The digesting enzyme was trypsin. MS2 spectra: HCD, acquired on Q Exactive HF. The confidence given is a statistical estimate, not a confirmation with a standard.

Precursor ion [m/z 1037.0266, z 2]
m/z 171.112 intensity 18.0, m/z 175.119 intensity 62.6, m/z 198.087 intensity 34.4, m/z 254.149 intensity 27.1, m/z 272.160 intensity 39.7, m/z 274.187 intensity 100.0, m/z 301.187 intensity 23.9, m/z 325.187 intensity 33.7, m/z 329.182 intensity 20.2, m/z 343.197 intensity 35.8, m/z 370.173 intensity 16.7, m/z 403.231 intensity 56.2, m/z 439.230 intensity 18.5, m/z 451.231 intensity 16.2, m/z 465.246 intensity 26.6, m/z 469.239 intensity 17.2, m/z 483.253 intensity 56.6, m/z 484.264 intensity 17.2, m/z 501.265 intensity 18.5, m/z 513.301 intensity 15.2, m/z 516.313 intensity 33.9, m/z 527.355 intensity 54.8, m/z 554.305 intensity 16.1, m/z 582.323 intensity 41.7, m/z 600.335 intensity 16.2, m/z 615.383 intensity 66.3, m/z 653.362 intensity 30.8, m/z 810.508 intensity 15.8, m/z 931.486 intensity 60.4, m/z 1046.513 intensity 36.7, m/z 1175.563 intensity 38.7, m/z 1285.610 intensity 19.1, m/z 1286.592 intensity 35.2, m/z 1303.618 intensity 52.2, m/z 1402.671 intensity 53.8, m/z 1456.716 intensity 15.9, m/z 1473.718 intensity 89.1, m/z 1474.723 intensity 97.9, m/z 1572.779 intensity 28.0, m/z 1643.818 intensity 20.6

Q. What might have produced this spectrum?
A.
* GTGLTAVAVQEDNSDVIEVR (0.99)

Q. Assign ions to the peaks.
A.
171.11 → GL internal
175.12 → y1
198.09 → b3-H2O
254.15 → TGL-H2O internal
272.16 → TGL internal
274.19 → y2
301.19 → a4
329.18 → b4
343.20 → GLTA internal
403.23 → y3
483.25 → b6-H2O
501.27 → b6
516.31 → y4
582.32 → b7-H2O
600.34 → b7
615.38 → y5
653.36 → b8-H2O
931.49 → y8
1046.51 → y9
1175.56 → y10
1285.61 → y11-H2O
1286.59 → y11-NH3
1303.62 → y11
1402.67 → y12
1473.72 → y13
1474.72 → y13 iso1
1572.78 → y14
1643.82 → y15

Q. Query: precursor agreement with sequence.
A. Error 0.0 ppm vs. calculated m/z 1037.0266.

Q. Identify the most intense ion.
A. m/z 274.187 is identified as y2, representing the last 2 residues (VR), charge 1+.

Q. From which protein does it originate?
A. Sushi domain-containing protein 2 (Susd2, Q9DBX3), residues 497 to 516.